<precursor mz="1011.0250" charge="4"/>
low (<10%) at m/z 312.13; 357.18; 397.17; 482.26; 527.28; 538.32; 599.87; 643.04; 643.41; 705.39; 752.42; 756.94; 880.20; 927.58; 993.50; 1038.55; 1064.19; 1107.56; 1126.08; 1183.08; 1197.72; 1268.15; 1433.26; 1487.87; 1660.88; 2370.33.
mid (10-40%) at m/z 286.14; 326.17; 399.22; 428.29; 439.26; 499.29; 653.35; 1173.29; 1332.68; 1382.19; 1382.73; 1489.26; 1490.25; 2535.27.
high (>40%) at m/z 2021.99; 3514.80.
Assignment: LQDGLPVELVDVVEGLDGC[Carbamidomethyl]HSANITPDNRTLWVPALK (prob. 0.90)
Mods: carbamidomethylation on C19
Formula: C178H286N48O57S
Error: +0.8 ppm
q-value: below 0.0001
Order not shown by the fragments: L1-D3, G4-L5, P6-V10, D11-V12, G15-L16, D17-T25, P26-D27, N28-R29, T30-V33, P34-K37
Ion assignments: 286.14: internal DGL, 326.17: internal PVE, 357.18: b3, 397.17: b4-NH3, 399.22: internal VEGL, 428.29: y4, 439.26: internal LPVE, 499.29: a5, 527.28: b5, 538.32: internal PVELV, 705.39: y12^2, 927.58: y8, 1183.08: y21^2, 1197.72: y10, 1268.15: y23^2, 1332.68: y24^2, 1382.19: y25^2, 1489.26: y27^2, 2535.27: y23, 3514.80: y32

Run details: Source organism: Salmonella enterica subsp. enterica serovar Typhimurium str. 14028S. Sample conditions: strain: 14028s (NCTC 12023); genotype: wild type; material: whole cell lysate; treatment: growth temperature 20 °C; medium: LB medium. The digestion used trypsin. These spectra were measured on Q Exactive.